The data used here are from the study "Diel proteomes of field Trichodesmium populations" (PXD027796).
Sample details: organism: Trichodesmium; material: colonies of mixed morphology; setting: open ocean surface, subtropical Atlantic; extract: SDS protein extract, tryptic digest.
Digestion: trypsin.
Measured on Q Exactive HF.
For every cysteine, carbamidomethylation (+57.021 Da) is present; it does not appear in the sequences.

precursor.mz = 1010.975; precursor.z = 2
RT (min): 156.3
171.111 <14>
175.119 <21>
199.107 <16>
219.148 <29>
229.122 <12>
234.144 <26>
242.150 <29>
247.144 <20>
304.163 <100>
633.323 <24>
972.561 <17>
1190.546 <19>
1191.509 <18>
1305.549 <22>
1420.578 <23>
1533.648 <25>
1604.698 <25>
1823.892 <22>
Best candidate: no peptide assigned